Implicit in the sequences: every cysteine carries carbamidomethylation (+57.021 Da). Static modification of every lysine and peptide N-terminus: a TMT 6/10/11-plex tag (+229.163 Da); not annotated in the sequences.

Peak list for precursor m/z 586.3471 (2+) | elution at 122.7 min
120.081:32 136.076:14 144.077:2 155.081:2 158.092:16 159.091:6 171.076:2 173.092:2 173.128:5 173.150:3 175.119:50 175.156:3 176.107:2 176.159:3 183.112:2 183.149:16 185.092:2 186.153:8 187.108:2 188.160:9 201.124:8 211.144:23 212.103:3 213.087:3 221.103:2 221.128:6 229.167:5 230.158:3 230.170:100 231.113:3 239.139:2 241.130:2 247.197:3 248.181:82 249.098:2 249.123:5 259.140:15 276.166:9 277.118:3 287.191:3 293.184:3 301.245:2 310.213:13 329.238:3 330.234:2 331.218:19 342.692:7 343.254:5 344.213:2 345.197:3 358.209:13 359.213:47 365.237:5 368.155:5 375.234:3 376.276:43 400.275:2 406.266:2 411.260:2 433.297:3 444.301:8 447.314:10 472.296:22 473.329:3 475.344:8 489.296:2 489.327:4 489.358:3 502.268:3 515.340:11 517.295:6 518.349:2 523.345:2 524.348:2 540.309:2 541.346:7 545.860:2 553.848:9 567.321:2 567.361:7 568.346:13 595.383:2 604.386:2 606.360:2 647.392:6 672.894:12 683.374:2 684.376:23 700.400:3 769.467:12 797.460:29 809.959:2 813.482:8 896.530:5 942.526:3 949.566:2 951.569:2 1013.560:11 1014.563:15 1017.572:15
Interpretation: EIDPIVTR (prob. 90%); alternatively ELDPIVTR (prob. 10%)
Modifications: only the fixed ones; Calculated monoisotopic mass: 1170.6811 Da; Error: -1.3 ppm; Share of listed intensity explained: 45%; Bond coverage: 6 of 7
What each peak is (first sequence):
158.092 → y1-NH3
175.119 → y1
230.170 → intact tag
259.140 → y2-NH3
276.166 → y2
310.213 → internal PIV
331.218 → a1
358.209 → y3-NH3
359.213 → b1
375.234 → y3
411.260 → internal PIVT
444.301 → a2
472.296 → b2
567.361 → y5-H2O
568.346 → y5-NH3
683.374 → y6-NH3
684.376 → b4
700.400 → y6
769.467 → a5
797.460 → b5
813.482 → y7
896.530 → b6

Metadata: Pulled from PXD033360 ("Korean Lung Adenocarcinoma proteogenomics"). Organism: Homo sapiens. Sample details: material: lung tissue; clinical group: never-smoker lung adenocarcinoma without EGFR or ALK alteration; extract: tryptic peptides, high-pH reversed-phase fraction, global proteome; fraction: 1. The proteins underwent trypsin digestion. The fragmentation method was HCD, and the measurements were made on Q Exactive.